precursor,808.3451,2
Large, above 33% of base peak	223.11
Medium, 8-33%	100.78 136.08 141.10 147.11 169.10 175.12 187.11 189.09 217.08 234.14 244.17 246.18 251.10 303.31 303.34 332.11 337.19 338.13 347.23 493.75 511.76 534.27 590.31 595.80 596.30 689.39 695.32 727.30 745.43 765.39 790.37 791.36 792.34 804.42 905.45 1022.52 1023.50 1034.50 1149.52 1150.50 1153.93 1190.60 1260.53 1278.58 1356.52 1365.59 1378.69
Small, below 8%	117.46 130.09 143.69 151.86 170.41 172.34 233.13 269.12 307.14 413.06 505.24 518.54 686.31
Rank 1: SYSEDETDVNELSK (confidence 0.90)
Calculated mass: 1614.6897 Da
Precursor error: -8.7 ppm
Explained intensity: 45%
Cleavages seen: 10 of 13
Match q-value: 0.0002
Observed mass: 1614.676 Da
Peaks accounted for: 130.09 y1-NH3 | 136.08 immonium Y | 147.11 y1 | 189.09 internal SE-CO | 217.08 internal SE | 223.11 a2 | 234.14 y2 | 251.10 b2 | 332.11 internal SED | 338.13 b3 | 347.23 y3 | 590.31 y5 | 689.39 y6 | 905.45 y8 | 1034.50 y9 | 1149.52 y10 | 1278.58 y11 | 1365.59 y12

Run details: The enzyme used for digestion was trypsin. MS/MS fragmentation: HCD.